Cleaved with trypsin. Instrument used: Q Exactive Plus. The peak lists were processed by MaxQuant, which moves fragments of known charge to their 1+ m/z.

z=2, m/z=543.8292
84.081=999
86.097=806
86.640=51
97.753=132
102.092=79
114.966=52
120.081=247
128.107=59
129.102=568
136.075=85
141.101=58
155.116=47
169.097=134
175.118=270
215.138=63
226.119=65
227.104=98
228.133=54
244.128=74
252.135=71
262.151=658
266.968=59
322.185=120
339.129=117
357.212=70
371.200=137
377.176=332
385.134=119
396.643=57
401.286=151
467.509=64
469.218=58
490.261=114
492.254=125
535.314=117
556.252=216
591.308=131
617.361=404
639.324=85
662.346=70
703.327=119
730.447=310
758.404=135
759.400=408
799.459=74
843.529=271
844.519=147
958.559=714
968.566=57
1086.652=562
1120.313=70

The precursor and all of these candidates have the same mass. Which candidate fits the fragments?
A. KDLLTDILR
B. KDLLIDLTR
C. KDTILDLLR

Answer: A

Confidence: confident, 99%
Matched peaks:
84.08 immonium K-NH3
86.10 immonium L/I
958.56 y8+
1086.65 parent+
617.36 y5+
730.45 y6+
843.53 y7+
175.12 y1+
401.29 y3+
535.31 parent-NH3++
227.10 b2-NH3+
799.46 b7+
244.13 b2+
357.21 b3+
226.12 b2-H2O+